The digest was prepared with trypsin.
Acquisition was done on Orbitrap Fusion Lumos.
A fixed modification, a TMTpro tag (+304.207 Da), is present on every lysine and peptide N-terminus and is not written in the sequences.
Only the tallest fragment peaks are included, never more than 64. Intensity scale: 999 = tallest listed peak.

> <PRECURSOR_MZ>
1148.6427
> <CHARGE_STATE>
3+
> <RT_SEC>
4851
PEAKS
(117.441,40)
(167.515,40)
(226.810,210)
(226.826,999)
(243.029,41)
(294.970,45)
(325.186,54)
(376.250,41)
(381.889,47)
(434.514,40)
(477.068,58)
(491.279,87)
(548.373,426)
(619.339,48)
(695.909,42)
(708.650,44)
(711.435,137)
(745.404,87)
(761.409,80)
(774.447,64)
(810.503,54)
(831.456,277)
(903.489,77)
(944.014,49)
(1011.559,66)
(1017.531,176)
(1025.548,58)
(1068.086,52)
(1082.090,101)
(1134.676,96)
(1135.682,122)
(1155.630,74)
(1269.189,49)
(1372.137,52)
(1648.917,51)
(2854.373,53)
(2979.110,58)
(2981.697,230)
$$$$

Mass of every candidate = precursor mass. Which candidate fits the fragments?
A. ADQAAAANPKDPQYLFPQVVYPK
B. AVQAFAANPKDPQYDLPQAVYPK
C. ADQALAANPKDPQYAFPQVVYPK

The peptide is ADQAAAANPKDPQYLFPQVVYPK (A).

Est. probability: 99%
Assigned peaks:
548.373: y2
711.435: y3
810.503: y4
1134.676: y7
376.250: b1
491.279: b2
619.339: b3
761.409: b5
903.489: b7
1017.531: b8
831.456: b11++
944.014: b13++
1025.548: b14++
1082.090: b15++
1155.630: b16++
325.186: int(PQV)
1135.682: y7 M+1